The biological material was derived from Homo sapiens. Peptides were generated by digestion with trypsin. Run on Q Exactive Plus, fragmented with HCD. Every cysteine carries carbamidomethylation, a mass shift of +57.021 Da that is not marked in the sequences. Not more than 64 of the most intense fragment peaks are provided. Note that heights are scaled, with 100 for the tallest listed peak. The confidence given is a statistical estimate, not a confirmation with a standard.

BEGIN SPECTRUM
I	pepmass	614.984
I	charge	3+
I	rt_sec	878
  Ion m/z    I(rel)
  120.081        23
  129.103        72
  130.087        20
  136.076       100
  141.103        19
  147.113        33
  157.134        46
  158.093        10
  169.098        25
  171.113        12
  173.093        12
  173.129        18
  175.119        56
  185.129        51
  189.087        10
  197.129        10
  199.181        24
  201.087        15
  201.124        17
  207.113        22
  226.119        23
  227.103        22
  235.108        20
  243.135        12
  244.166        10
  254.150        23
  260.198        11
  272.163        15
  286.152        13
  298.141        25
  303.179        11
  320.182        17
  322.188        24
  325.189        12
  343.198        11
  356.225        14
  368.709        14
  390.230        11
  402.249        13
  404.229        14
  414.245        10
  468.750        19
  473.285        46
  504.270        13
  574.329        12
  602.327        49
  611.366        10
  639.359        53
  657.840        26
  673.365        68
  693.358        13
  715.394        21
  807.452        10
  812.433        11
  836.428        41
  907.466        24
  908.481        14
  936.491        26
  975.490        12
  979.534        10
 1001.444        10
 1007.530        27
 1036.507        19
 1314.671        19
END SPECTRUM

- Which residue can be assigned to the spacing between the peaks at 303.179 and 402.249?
  Gap of 99.070 observed, consistent with residue mass 99.068 for valine (V).

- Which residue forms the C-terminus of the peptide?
  Arginine, symbol R.

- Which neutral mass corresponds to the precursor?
  1841.930 Da, obtained as 3 × (m/z − 1.00728).

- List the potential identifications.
  1. LGSRPQPAEAYAEAVQR, 90%

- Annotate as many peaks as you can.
  y1 = 175.119 | y2 = 303.179 | y3 = 402.249 | y4 = 473.285 | y5 = 602.327 | y6 = 673.365 | y7 = 836.428 | y8 = 907.466 | y9 = 1036.507 | b2 = 171.113 | b4 = 414.245 | b6 = 639.359 | b6 2+ = 320.182 | b7 2+ = 368.709 | b8 = 807.452 | b8 2+ = 404.229 | b9 = 936.491 | b9 2+ = 468.750 | b10 = 1007.530 | b10 2+ = 504.270 | y1-NH3 = 158.093 | y2-NH3 = 286.152 | a6 = 611.366 | a10 = 979.534 | int. PA-CO = 141.103 | int. PA = 169.098 | int. AE-CO = 173.093 | int. AE = 201.087 | int. AY-CO = 207.113 | int. PQ = 226.119 | int. AY = 235.108 | int. PAE = 298.141 | imm. Y = 136.076

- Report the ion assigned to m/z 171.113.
  The peak at m/z 171.113 is assigned to b2, which represents the first 2 residues (LG), charge 1+.

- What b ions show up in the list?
  b2, b4, b6, b7, b8, b9 and b10.